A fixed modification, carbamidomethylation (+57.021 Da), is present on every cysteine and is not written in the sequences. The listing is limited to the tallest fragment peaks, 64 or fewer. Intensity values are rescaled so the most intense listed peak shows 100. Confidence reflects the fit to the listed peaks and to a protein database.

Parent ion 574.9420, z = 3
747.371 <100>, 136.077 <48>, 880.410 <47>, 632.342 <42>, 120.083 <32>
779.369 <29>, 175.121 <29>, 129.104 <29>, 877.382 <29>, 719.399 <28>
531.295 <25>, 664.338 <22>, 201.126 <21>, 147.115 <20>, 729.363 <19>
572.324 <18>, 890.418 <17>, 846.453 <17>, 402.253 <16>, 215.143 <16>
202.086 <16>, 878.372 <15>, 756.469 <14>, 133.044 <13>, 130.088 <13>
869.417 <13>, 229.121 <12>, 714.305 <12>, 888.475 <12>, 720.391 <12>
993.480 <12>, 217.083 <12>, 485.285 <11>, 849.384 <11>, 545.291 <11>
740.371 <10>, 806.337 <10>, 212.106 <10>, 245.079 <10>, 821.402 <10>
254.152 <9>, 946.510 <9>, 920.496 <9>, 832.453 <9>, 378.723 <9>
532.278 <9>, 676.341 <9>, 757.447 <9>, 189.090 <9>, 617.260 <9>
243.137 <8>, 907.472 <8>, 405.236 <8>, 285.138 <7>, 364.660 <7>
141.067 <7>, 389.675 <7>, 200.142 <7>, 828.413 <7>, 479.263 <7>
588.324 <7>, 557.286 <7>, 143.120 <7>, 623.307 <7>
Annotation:
* 175.121 = y1
* 402.253 = y3
* 531.295 = y4
* 632.342 = y5
* 747.371 = y6
* 806.337 = b6
* 877.382 = b7
* 729.363 = y6-18
* 849.384 = a7
* 120.083 = imm(F)
* 133.044 = imm(C(cam))
* 136.077 = imm(Y)
Leading candidate: YPHFTCAVDTENIR - 99%
Modified residues: only the fixed ones; Formula: C75H111N21O24S; Calculated mass: 1721.7832 Da; Precursor mass error: +12.2 ppm; Share of listed intensity explained: 36%; Backbone bonds with an ion: 7 of 13; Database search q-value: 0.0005; Termini: one end was not made by the enzyme; Order not fixed by the main ion series: Y1-C6, N12-I13

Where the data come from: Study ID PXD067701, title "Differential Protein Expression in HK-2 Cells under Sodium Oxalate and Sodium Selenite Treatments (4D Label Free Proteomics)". The sample originates from Homo sapiens. The sample: strain: HK-2; material: cells. Digestion enzyme: trypsin. Measured on Q Exactive (HCD).